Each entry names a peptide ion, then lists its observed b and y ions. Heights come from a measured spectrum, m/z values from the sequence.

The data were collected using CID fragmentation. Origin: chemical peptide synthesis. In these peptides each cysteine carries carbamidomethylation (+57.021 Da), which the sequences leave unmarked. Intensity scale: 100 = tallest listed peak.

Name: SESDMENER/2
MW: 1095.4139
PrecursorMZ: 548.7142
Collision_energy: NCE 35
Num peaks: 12
175.119 2 y1
217.082 20 b2
304.162 8 y2
418.204 17 y3
419.141 10 b4
440.677 9 y7 2+
505.198 5 y8 2+
678.288 16 y5
679.224 9 b6
793.315 17 y6
880.346 100 y7
922.309 2 b8

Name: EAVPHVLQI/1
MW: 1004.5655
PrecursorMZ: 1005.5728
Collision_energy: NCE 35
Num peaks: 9
472.313 2 y4
534.267 9 b5
609.372 4 y5
633.336 34 b6
706.425 100 y6
746.420 29 b7
805.493 7 y7
874.478 36 b8
876.530 2 y8

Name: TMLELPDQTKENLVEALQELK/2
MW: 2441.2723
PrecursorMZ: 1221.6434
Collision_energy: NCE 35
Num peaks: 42
389.239 3 y3
475.222 10 b4
517.298 10 y4
588.306 11 b5
630.382 11 y5
685.359 3 b6
700.840 2 b12 2+
701.419 24 y6
800.386 4 b7
821.954 6 y14 2+
830.462 31 y7
871.438 4 b15 2+
879.468 5 y15 2+
906.956 5 b16 2+
928.444 100 b8
929.530 44 y8
963.498 3 b17 2+
984.536 78 y17 2+
1027.527 5 b18 2+
1029.492 6 b9
1042.614 10 y9
1049.057 17 y18 2+
1092.049 8 b19 2+
1105.599 32 y19 2+
1148.591 3 b20 2+
1156.657 26 y10
1157.587 19 b10
1171.120 3 y20 2+
1285.700 30 y11
1286.630 26 b11
1400.673 8 b12
1413.795 21 y12
1513.757 9 b13
1514.842 27 y13
1612.825 14 b14
1642.901 18 y14
1741.868 14 b15
1757.928 5 y15
1812.905 7 b16
1854.981 88 y16
1925.989 10 b17
1968.065 5 y17

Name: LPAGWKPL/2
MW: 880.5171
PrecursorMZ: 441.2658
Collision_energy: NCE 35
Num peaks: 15
211.144 8 b2
229.155 8 y2
282.181 3 b3
327.192 1 b6 2+
336.197 2 y6 2+
339.203 4 b4
357.250 2 y3
375.719 4 b7 2+
384.724 100 y7 2+
525.282 4 b5
543.329 3 y4
600.350 9 y5
653.377 5 b6
671.388 24 y6
768.440 9 y7

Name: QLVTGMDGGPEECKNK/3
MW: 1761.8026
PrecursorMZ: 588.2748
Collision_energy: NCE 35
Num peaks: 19
242.150 3 b2
261.156 1 y2
275.144 2 y4 2+
341.218 3 b3
442.266 1 b4
452.713 5 y7 2+
481.224 3 y8 2+
509.735 43 y9 2+
549.281 2 y4
567.248 21 y10 2+
632.768 12 y11 2+
661.279 71 y12 2+
678.324 1 y5
711.803 100 y13 2+
745.355 2 b7
761.337 63 y14 2+
808.856 5 b15 2+
817.879 2 y15 2+
1018.462 1 y9

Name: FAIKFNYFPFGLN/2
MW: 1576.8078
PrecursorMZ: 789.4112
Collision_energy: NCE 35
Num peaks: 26
303.166 2 y3
332.197 2 b3
450.235 2 y4
460.292 4 b4
547.287 84 y5
564.797 1 b9 2+
607.360 7 b5
623.816 5 y10 2+
638.332 4 b10 2+
666.842 23 b11 2+
680.358 20 y11 2+
694.356 58 y6
715.877 9 y12 2+
721.403 11 b6
723.384 17 b12 2+
857.419 9 y7
884.466 51 b7
971.462 4 y8
1031.535 100 b8
1118.531 9 y9
1128.588 6 b9
1246.625 7 y10
1275.656 11 b10
1332.678 6 b11
1359.710 3 y11
1445.762 2 b12

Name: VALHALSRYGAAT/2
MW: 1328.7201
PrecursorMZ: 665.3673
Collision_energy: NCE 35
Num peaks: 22
363.182 2 y7 2+
421.256 12 b4
424.759 3 b8 2+
482.225 4 y5
492.293 21 b5
506.290 7 b9 2+
523.773 47 y10 2+
534.801 16 b10 2+
570.320 59 b11 2+
580.315 19 y11 2+
605.377 100 b6
615.833 5 y12 2+
638.326 9 y6
692.409 4 b7
725.358 25 y7
838.442 33 y8
848.510 12 b8
909.479 43 y9
1011.573 5 b9
1046.538 8 y10
1068.595 2 b10
1139.632 2 b11